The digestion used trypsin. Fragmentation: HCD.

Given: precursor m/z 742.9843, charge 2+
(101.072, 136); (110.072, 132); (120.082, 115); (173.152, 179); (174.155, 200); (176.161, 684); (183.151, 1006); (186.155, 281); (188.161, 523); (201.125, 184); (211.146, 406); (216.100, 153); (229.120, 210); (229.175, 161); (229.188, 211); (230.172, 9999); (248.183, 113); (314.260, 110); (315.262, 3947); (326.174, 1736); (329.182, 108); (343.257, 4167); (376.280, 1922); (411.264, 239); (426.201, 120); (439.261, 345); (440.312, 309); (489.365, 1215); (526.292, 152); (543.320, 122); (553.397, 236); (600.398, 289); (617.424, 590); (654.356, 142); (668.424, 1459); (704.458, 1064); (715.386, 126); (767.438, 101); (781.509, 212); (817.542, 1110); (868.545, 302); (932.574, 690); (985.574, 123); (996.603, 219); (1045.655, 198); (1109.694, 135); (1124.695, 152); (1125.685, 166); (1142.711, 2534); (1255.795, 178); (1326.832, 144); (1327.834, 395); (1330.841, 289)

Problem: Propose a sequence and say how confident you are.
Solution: (tmt)-LPIDLSQLK(tmt) (0.99)

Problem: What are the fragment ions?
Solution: immonium Q = 101.07; PI-CO internal = 183.15; LS internal = 201.13; PI internal = 211.15; SQ internal = 216.10; ID internal = 229.12; whole tag = 230.17; a1 = 315.26; PID internal = 326.17; b1 = 343.26; y1 = 376.28; PIDL internal = 439.26; b2 = 440.31; y2 = 489.37; PIDLS internal = 526.29; b3 = 553.40; y3-NH3 = 600.40; y3 = 617.42; PIDLSQ internal = 654.36; b4 = 668.42; y4 = 704.46; b5 = 781.51; y5 = 817.54; b6 = 868.55; y6 = 932.57; b7 = 996.60; y7 = 1045.66; b8 = 1109.69; y8-H2O = 1124.70; y8-NH3 = 1125.69; y8 = 1142.71

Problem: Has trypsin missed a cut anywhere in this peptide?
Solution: Missed cleavages: none.